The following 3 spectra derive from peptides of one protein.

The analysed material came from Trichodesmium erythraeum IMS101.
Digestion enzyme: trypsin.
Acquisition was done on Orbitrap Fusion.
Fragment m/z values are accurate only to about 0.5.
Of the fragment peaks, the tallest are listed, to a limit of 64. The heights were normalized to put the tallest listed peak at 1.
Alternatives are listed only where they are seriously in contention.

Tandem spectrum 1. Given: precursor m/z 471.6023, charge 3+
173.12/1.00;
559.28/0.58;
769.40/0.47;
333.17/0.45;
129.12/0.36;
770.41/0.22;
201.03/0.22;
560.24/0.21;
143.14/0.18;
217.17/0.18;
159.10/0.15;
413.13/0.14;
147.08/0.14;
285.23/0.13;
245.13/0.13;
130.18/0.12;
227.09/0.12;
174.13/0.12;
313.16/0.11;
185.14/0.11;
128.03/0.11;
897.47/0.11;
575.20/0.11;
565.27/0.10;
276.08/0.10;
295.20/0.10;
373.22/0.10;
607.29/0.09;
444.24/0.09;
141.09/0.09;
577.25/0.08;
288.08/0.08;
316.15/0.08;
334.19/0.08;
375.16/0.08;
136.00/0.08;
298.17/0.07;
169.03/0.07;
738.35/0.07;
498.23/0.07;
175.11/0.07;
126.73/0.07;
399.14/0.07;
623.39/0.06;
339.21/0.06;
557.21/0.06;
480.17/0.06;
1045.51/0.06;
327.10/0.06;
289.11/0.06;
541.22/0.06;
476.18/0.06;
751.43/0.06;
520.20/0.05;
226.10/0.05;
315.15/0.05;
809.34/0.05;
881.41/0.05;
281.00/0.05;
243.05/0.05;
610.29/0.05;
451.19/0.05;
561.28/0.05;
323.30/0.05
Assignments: 129.12 y1-H2O | 147.08 y1 | 159.10 imm. W | 173.12 a2 | 185.14 b4++ | 201.03 b2 | 315.15 y2-H2O | 316.15 y2-NH3 | 333.17 y2 | 444.24 y3-H2O | 476.18 b9++ | 498.23 b5-H2O | 541.22 y4-H2O | 559.28 y4 | 560.24 y4 13C | 607.29 y10++ | 751.43 y6-H2O | 769.40 y6 | 770.41 y6 13C | 897.47 y7
Top candidate: SIAPFKPLPEWK
Posterior probability: 0.99
Alternative assignments: none

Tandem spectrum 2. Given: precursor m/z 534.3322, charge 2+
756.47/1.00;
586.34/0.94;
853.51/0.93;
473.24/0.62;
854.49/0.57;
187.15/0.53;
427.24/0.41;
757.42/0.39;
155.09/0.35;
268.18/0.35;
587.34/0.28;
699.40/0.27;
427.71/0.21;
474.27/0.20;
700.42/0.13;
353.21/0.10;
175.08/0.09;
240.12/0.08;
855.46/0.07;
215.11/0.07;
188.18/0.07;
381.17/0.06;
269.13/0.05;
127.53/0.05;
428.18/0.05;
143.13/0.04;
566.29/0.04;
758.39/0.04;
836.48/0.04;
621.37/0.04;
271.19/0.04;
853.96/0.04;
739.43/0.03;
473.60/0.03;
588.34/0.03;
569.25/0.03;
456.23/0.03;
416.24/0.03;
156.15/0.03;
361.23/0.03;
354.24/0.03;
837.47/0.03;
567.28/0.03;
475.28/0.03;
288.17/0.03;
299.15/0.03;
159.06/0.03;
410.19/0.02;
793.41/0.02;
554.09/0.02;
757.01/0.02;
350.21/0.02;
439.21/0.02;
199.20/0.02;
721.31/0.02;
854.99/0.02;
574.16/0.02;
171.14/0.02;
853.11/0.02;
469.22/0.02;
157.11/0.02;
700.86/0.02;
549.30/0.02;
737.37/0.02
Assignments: 175.08 y1 | 187.15 a2 | 215.11 b2 | 271.19 y2-NH3 | 288.17 y2 | 350.21 y6++ | 416.24 y3 | 427.24 y8++ | 456.23 y4-NH3 | 473.24 y4 | 586.34 y5 | 587.34 y5 13C | 699.40 y6 | 700.42 y6 13C | 739.43 y7-NH3 | 756.47 y7 | 836.48 y8-NH3 | 853.51 y8
Top candidate: TLPGILGQIR
Posterior probability: 0.99
Alternative assignments: none

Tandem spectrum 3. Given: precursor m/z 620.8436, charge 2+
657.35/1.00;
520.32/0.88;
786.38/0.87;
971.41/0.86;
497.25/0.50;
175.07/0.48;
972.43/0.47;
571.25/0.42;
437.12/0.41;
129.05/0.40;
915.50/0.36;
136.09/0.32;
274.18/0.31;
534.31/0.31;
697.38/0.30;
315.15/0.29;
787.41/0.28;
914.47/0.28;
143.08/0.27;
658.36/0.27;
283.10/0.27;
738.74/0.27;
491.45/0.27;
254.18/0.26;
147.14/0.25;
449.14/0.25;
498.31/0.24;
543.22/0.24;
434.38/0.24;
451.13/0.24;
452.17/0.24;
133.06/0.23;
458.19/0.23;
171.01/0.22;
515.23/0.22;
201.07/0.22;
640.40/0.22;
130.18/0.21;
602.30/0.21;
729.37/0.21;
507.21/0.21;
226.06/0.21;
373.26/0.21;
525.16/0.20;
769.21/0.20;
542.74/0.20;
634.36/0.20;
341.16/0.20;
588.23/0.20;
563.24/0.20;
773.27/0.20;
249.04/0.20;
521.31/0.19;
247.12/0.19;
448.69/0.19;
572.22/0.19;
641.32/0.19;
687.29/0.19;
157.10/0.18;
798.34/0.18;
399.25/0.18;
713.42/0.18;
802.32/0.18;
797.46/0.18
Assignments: 129.05 a2 | 157.10 b2 | 175.07 y1 | 274.18 y2 | 373.26 y3 | 520.32 y4 | 521.31 y4 13C | 542.74 y9++ | 571.25 y10++ | 657.35 y5 | 658.36 y5 13C | 786.38 y6 | 787.41 y6 13C | 914.47 y7 | 971.41 y8 | 972.43 y8 13C
Top candidate: VGLGQEHFVVR
Posterior probability: 0.99
Alternative assignments: none

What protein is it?
Sulfite reductase [ferredoxin] (Tery_3544, Q10YP3).

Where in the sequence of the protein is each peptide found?
SIAPFKPLPEWK (347-358), TLPGILGQIR (469-478), VGLGQEHFVVR (484-494).

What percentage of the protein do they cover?
Covered residues: 33/902 (4%).